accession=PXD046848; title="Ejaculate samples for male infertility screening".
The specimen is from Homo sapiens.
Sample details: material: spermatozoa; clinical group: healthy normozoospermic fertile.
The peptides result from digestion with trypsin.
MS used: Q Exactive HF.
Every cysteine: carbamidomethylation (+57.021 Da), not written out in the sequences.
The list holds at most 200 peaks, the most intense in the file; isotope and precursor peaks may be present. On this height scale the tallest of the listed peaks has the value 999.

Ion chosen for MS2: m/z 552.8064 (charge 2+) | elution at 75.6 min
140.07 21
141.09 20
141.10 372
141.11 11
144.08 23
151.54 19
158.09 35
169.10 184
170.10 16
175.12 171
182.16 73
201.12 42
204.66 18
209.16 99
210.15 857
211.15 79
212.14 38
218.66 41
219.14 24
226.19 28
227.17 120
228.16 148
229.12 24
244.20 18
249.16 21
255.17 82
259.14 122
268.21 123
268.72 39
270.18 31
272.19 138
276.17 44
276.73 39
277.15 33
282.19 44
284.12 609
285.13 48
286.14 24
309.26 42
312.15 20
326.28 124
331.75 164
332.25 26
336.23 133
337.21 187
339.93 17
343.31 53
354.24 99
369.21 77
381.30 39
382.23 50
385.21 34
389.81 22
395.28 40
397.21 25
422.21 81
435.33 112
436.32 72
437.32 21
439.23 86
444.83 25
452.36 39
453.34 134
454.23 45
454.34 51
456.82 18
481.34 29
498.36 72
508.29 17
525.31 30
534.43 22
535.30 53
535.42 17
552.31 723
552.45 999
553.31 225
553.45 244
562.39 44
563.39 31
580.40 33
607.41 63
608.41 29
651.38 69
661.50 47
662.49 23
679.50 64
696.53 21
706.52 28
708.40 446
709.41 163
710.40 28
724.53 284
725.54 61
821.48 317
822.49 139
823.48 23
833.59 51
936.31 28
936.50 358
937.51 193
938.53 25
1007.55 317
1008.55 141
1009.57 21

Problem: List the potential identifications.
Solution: PADLGVIYTR, probability 99%

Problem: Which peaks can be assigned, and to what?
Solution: 284.12 (b3) | 708.40 (y6) | 141.10 (a2) | 936.50 (y8) | 821.48 (y7) | 1007.55 (y9) | 169.10 (b2) | 175.12 (y1) | 1008.55 (y9 13C) | 822.49 (y7 13C) | 259.14 (y2-NH3) | 439.23 (y3) | 422.21 (y3-NH3) | 369.21 (a4) | 651.38 (y5) | 535.30 (b6-H2O) | 285.13 (b3 13C) | 454.23 (b5) | 276.17 (y2) | 201.12 (internal DL-CO) | 158.09 (y1-NH3) | 385.21 (internal DLGV) | 277.15 (internal IY) | 270.18 (internal LGV) | 397.21 (b4) | 229.12 (internal DL) | 286.14 (internal DLG) | 249.16 (internal IY-CO) | 170.10 (b2 13C)

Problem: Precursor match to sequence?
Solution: The m/z calculates to 552.8060, so the error is +0.7 ppm.

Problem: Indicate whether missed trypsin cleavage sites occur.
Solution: No missed cleavages.

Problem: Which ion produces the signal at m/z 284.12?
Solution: The ion b3 gives the peak at m/z 284.12; it corresponds to the first 3 residues (PAD), charge 1+.